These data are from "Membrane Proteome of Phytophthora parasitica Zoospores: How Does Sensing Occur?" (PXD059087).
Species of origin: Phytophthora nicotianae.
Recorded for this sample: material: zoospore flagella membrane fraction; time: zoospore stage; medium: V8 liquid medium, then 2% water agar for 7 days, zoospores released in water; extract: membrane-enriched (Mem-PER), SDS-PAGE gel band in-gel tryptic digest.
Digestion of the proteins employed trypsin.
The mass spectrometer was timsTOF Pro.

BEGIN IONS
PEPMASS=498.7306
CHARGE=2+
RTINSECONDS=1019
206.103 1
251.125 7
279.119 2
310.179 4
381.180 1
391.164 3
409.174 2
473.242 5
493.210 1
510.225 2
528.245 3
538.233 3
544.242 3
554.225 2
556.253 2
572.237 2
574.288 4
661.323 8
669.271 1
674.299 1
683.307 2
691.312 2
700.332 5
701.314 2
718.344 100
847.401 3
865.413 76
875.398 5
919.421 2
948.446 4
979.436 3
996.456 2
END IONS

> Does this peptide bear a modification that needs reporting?
No, there is none to report.

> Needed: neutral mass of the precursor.
(m/z − 1.00728) × 2 = 995.447 Da.

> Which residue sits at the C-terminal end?
Lysine (K).

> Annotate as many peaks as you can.
251.125 is a2, 279.119 is b2, 310.179 is y2, 409.174 is internal GSTY, 473.242 is y3, 574.288 is y4, 661.323 is y5, 669.271 is b6-H2O, 700.332 is y6-H2O, 701.314 is y6-NH3, 718.344 is y6, 847.401 is y7-H2O, 865.413 is y7, 996.456 is precursor

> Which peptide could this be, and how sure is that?
MFGSTYYK
Match confidence: very strong, 99%

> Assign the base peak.
m/z 718.344: y6, the last 6 residues (GSTYYK), charge 1+.

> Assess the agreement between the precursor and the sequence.
Computed m/z 498.7284, giving +4.4 ppm error.

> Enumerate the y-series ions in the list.
y2, y3, y4, y5, y6 and y7.

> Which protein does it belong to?
Secreted protein (L917_01272, W2M053), residues 61 to 68; the same sequence is also encoded elsewhere (other genes: 4).